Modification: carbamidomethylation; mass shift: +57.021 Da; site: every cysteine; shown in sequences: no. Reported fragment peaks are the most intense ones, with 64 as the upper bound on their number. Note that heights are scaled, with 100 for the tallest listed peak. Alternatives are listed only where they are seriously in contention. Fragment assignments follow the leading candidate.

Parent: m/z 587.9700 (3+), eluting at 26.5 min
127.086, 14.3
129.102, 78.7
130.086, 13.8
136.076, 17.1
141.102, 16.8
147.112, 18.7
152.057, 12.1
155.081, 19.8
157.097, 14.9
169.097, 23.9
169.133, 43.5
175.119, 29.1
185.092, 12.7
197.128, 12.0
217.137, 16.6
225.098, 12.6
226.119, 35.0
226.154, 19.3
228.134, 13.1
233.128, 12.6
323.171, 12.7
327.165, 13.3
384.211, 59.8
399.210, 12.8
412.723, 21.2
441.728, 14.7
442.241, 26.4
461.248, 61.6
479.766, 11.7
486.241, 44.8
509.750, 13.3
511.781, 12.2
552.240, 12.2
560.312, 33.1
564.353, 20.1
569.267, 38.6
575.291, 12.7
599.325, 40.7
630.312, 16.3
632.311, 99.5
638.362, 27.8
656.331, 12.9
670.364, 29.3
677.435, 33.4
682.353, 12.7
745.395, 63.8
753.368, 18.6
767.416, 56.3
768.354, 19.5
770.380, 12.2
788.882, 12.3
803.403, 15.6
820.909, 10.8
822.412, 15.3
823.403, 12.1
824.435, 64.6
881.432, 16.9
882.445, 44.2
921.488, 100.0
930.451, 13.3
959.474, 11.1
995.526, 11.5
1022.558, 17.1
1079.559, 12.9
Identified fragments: y1 (175.119), y3 (399.210), y4 (486.241), y5 (599.325), y6 (670.364), y7 (767.416), y7++ (384.211), y8 (824.435), y8++ (412.723), y9 (921.488), y9++ (461.248), y11 (1079.559), b2 (226.119), b3 (327.165), b5 (569.267), b6 (682.353), b5-NH3 (552.240), b8-H2O (822.412), internal PG-CO (127.086), internal PA-CO (141.102), internal PG (155.081), internal PA (169.097), internal SH (225.098), internal NL (228.134), internal PGPA (323.171)
Hits:
* PQTQNLGTPGPALSHSR with an M+1 precursor, probability 0.90
Modified residues: none
Molecular formula: C74H121N25O25
Cleavages seen: 12 of 16
Protein match: Vinexin (SORBS3, O60504)
Observed mass: 1760.888 Da (M+1 peak)
Order taken from the database: P1-Q2, Q4-N5, G7-T8, H15-S16

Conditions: Species: Homo sapiens. Experimental condition: material: saphenous vein tissue; clinical group: varicose vein; extract: 0.5 M NaCl extract. The peptides come from proteins digested with trypsin. The experiment used HCD for fragmentation.